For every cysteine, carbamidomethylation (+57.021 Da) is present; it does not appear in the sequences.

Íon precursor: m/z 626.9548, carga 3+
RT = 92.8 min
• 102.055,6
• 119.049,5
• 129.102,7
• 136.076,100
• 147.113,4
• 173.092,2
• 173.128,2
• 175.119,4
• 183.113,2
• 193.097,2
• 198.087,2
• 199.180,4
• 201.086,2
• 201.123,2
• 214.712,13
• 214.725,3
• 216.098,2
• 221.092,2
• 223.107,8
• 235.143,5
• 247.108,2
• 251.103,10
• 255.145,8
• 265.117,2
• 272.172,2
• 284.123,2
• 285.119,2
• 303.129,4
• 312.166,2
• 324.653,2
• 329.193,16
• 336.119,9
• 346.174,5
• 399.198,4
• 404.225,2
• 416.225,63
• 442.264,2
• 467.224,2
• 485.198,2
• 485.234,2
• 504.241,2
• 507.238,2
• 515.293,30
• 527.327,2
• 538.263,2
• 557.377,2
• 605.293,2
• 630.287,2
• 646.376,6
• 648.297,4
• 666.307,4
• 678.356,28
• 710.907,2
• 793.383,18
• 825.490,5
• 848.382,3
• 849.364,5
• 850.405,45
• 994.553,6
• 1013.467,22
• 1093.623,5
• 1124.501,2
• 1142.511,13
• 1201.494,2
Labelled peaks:
- 136.076: imm(Y)
- 416.225: y4
- 850.405: y8
- 515.293: y5
- 678.356: y6
- 1013.467: y9
- 793.383: y7
- 329.193: y3
- 1142.511: y10
- 251.103: b2
- 336.119: YGD internal
- 255.145: y2-NH3
- 223.107: a2
- 102.055: imm(E)
- 849.364: b8-NH3
- 346.174: b3-H2O
- 175.119: y1
- 666.307: b6
- 399.198: y4-NH3
- 648.297: b6-H2O
- 303.129: SNT internal
- 848.382: b8-H2O
- 216.098: NT internal
- 312.166: y3-NH3
- 1201.494: b11
- 201.086: AE internal
- 285.119: SNT-H2O internal
- 173.092: TA internal
- 193.097: YG-CO internal
- 1124.501: y10-H2O
- 272.172: y2
- 201.123: SI internal
- 183.113: SI-H2O internal
- 198.087: NT-H2O internal
- 173.128: SI-CO internal
- 221.092: YG internal
- 507.238: y9²⁺
Best hit: YSISNTAEYGDYVSGPR [0.99]
Modified residues: none; Monoisotopic mass: 1877.8432 Da; Error: -0.3 ppm; Share of listed intensity explained: 82%; Cleavages seen: 12 of 16; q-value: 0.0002; Stretches of unproven order: Y1-S2, I3-T6

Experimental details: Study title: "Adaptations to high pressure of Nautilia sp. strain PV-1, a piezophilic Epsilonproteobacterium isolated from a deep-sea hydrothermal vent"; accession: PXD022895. The specimen is from Nautilia sp. PV-1. Sample details: strain: PV-1; material: cells; genome: NZ_CP026530. Protein digestion was performed with trypsin. Source instrument: Q Exactive HF.